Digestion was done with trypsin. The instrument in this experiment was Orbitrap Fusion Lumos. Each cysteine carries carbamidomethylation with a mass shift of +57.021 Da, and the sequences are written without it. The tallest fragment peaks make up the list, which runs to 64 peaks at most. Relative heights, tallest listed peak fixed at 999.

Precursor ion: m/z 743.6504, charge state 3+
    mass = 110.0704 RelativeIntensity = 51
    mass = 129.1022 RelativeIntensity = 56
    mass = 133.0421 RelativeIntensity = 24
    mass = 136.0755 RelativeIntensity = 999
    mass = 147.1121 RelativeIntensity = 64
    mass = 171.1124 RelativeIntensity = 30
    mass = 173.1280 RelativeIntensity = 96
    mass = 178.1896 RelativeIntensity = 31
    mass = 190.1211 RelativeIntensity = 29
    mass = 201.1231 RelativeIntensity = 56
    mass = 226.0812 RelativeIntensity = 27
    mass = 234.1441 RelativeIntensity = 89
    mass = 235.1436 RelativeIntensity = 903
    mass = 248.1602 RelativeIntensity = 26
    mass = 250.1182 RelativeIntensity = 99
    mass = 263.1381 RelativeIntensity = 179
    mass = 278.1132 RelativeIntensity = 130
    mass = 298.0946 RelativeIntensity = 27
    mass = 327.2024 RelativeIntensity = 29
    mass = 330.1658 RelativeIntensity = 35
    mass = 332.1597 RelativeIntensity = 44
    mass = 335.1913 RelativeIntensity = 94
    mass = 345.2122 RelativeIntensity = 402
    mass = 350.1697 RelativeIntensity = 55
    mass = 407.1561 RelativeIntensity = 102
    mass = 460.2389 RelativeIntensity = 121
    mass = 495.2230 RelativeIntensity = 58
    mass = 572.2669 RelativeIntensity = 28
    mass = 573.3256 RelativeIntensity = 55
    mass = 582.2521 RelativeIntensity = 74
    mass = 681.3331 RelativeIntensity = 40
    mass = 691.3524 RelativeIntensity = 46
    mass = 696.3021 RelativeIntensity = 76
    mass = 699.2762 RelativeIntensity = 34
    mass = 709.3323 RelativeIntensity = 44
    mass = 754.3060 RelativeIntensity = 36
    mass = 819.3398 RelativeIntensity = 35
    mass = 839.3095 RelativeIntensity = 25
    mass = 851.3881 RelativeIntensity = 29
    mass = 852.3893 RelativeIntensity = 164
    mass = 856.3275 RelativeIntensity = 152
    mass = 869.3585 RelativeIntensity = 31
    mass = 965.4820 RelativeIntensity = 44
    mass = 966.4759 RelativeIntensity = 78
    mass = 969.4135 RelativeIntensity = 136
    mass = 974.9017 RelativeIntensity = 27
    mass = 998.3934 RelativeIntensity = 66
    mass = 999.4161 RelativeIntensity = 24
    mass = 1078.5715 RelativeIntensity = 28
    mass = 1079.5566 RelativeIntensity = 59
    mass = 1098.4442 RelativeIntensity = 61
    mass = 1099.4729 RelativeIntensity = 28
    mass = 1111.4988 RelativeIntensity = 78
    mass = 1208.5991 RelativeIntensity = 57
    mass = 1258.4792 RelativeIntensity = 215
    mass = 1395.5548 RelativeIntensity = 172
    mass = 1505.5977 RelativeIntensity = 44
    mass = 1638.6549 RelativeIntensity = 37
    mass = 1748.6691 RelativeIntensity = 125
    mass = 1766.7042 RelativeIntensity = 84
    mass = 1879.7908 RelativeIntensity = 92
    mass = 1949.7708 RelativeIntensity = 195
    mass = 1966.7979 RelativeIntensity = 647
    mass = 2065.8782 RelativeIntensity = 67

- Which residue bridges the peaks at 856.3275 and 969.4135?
  The peaks are 113.0860 apart, matching leucine or isoleucine (L/I) with residue mass 113.0841.

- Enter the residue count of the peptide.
  Residues: 18.

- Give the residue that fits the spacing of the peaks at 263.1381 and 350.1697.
  The gap equals 87.0316 and corresponds to serine (S), which has a residue mass of 87.0320.

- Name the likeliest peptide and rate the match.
  YVSLENQHCELCNSCTSK
Estimated confidence: almost certain

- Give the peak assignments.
  - imm. H, 110.0704
- y1-H2O, 129.1022
- imm. C(cam), 133.0421
- imm. Y, 136.0755
- y1, 147.1121
- internal-SL-CO, 173.1280
- internal-SL, 201.1231
- y2, 234.1441
- a2, 235.1436
- b2, 263.1381
- internal-HC, 298.0946
- internal-SLE, 330.1658
- b3-H2O, 332.1597
- y3, 335.1913
- b3, 350.1697
- y4, 495.2230
- y5, 582.2521
- y6, 696.3021
- y7-NH3, 839.3095
- y7, 856.3275
- y8, 969.4135
- y16-H2O²⁺, 974.9017
- b16²⁺, 998.3934
- y9, 1098.4442
- y10, 1258.4792
- y11, 1395.5548
- y12-H2O, 1505.5977
- y14-H2O, 1748.6691
- y14, 1766.7042
- y15, 1879.7908
- y16-NH3, 1949.7708
- y16, 1966.7979
- y17, 2065.8782